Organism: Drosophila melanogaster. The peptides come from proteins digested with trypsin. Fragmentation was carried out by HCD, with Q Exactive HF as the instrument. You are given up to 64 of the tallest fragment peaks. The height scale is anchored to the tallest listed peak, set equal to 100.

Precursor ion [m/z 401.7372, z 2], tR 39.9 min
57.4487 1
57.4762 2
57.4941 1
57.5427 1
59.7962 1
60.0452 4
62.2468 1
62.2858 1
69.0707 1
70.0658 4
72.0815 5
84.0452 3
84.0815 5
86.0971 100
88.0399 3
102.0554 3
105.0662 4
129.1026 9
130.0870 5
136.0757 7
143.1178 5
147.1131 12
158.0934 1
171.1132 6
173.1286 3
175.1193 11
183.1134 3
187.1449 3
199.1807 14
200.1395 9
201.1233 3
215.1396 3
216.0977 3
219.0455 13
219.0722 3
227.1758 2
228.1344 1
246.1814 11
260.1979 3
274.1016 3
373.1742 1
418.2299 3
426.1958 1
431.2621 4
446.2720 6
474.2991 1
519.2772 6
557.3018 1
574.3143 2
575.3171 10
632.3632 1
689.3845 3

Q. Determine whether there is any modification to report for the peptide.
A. None to report.

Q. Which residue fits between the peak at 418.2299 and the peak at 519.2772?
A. The difference is 101.0473, which corresponds to threonine (T), residue mass 101.0477.

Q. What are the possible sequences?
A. LGLTGDVK - 99%

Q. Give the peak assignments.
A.
- V immonium, 72.0815
- K-NH3 immonium, 84.0815
- L/I immonium, 86.0971
- D immonium, 88.0399
- y1-H2O, 129.1026
- y1-NH3, 130.0870
- a2, 143.1178
- y1, 147.1131
- b2, 171.1132
- internal LT-CO, 187.1449
- internal LT, 215.1396
- y2, 246.1814
- internal TGD, 274.1016
- internal TGDV, 373.1742
- y4, 418.2299
- y5, 519.2772
- y6, 632.3632
- y7, 689.3845